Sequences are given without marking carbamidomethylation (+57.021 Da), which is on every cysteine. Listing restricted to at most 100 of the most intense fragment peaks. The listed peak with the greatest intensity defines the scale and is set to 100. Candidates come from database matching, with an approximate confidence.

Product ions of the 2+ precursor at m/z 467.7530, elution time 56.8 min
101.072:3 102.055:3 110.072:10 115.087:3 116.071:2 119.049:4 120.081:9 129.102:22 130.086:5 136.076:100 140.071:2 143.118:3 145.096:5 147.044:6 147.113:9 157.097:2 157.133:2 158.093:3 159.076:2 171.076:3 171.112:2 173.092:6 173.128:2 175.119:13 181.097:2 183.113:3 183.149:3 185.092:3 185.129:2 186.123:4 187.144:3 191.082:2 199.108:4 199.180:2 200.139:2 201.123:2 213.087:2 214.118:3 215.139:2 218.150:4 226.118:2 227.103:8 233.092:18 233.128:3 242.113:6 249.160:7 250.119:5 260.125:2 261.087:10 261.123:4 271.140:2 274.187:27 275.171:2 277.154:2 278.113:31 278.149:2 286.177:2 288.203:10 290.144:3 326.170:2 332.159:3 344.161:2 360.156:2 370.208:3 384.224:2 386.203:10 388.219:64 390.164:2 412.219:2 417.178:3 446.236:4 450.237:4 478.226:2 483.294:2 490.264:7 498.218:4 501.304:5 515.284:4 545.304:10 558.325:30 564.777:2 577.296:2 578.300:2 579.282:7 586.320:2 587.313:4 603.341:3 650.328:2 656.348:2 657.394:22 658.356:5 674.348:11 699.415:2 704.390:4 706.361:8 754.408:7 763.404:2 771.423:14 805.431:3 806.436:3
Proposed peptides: {"YIAPDSIR": 0.99}
Mods: none
Elemental formula: C42H67N11O13
Precursor error: -0.6 ppm
Intensity explained: 25%
Backbone bonds with an ion: 6 of 7
Species: Mus musculus
Stretches of unproven order: D5-S6
Interpreted peaks: imm(Y) = 136.076 | y7 = 771.423 | y1 = 175.119 | y2 = 288.203 | y7-NH3 = 754.408 | y4 = 490.264 | a2 = 249.160 | y6 = 658.356 | y5 = 587.313 | y1-NH3 = 158.093 | b2 = 277.154

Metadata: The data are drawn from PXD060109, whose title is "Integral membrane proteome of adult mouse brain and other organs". Material from Mus musculus was analysed. Recorded for this sample: genotype: wild type; material: spleen; extract: integral membrane fraction (carbonate-extracted); time: adult. Proteolysis: trypsin.